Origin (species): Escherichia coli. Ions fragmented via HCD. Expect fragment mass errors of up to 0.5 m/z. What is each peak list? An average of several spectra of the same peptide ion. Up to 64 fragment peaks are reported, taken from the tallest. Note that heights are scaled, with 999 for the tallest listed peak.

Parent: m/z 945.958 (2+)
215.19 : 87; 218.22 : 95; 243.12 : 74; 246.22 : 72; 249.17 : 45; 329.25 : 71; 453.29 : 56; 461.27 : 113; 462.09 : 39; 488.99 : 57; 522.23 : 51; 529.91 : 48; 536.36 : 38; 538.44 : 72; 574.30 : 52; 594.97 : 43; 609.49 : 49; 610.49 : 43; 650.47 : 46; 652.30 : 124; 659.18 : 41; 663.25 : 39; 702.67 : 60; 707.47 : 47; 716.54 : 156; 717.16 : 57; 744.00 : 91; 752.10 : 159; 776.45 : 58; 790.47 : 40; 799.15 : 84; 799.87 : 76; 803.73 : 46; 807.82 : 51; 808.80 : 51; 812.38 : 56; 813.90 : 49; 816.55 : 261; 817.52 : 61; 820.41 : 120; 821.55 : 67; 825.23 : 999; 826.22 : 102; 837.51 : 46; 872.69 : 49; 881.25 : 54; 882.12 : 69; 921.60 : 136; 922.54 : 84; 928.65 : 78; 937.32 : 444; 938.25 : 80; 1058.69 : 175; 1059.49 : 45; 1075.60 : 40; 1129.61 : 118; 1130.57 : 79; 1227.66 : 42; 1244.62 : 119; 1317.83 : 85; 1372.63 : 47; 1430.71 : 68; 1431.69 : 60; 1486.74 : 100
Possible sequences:
#1 LYQNQDAHTGLQFEAR (99%)
Share of listed intensity explained: 35%
Bond coverage: 10 of 15
Order taken from the database: L1-Q3, G10-L11, F13-E14, A15-R16
Peak assignments:
215.19 : 87 (unknown); 218.22 : 95 (unknown); 243.12 : 74 (unknown); 246.22 : 72 (y(2)); 249.17 : 45 (a(2)); 329.25 : 71 (unknown); 453.29 : 56 (unknown); 461.27 : 113 (y(8)(2+)); 462.09 : 39 (unknown); 488.99 : 57 (unknown); 522.23 : 51 (y(4)); 529.91 : 48 (y(9)(2+)); 536.36 : 38 (unknown); 538.44 : 72 (unknown); 574.30 : 52 (unknown); 594.97 : 43 (unknown); 609.49 : 49 (unknown); 610.49 : 43 (unknown); 650.47 : 46 (y(5)); 652.30 : 124 (unknown); 659.18 : 41 (unknown); 663.25 : 39 (unknown); 702.67 : 60 (unknown); 707.47 : 47 (unknown); 716.54 : 156 (unknown); 717.16 : 57 (unknown); 744.00 : 91 (y(13)(2+)); 752.10 : 159 (unknown); 776.45 : 58 (unknown); 790.47 : 40 (unknown); 799.15 : 84 (y(14)-18(2+)); 799.87 : 76 (unknown); 803.73 : 46 (unknown); 807.82 : 51 (unknown); 808.80 : 51 (unknown); 812.38 : 56 (unknown); 813.90 : 49 (unknown); 816.55 : 261 (unknown); 817.52 : 61 (unknown); 820.41 : 120 (y(7)); 821.55 : 67 (y(7) iso1); 825.23 : 999 (unknown); 826.22 : 102 (unknown); 837.51 : 46 (unknown); 872.69 : 49 (unknown); 881.25 : 54 (unknown); 882.12 : 69 (unknown); 921.60 : 136 (y(8)); 922.54 : 84 (y(8) iso1); 928.65 : 78 (unknown); 937.32 : 444 (p-18(2+)); 938.25 : 80 (unknown); 1058.69 : 175 (y(9)); 1059.49 : 45 (y(9) iso1); 1075.60 : 40 (unknown); 1129.61 : 118 (y(10)); 1130.57 : 79 (y(10) iso1); 1227.66 : 42 (y(11)-17); 1244.62 : 119 (y(11)); 1317.83 : 85 (unknown); 1372.63 : 47 (y(12)); 1430.71 : 68 (unknown); 1431.69 : 60 (unknown); 1486.74 : 100 (y(13))